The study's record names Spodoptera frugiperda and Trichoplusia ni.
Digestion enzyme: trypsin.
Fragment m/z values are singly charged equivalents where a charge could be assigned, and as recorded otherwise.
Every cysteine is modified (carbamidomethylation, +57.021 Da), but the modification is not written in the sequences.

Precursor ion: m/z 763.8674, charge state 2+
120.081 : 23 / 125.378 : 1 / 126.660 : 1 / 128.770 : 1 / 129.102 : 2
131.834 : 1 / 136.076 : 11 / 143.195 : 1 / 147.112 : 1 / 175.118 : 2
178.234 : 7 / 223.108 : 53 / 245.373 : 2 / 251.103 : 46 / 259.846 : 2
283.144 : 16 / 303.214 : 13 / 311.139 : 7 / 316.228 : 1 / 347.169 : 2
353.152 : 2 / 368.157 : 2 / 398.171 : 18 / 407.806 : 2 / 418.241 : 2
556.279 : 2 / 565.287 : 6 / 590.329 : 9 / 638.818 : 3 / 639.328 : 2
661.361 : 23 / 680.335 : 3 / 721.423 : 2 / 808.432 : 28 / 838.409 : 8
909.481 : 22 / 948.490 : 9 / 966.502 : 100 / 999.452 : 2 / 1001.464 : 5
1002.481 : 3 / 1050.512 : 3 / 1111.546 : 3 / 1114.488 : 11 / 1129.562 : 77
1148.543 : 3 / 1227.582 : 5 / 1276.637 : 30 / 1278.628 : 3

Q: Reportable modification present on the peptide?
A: No.

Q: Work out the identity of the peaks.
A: 147.112 [y1 +K], 303.214 [y2 +R], 418.241 [y3 +D], 590.329 [y5 +TA], 661.361 [y6 +A], 808.432 [y7 +F], 909.481 [y8 +T], 966.502 [y9 +G], 1129.562 [y10 +Y], 565.287 [y10^2+], 1276.637 [y11 +F], 638.818 [y11^2+], 251.103 [b2 +SY], 398.171 [b3 +F], 129.102 [y1-18], 948.490 [y9-18], 1111.546 [y10-18], 556.279 [y10-18^2+], 223.108 [a2], 283.144 [int YF-28], 311.139 [int YF], 368.157 [int FYG], 120.081 [Imm-F], 136.076 [Imm-Y]

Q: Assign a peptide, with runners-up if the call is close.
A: {"SYFYGTFATADRK": 0.99}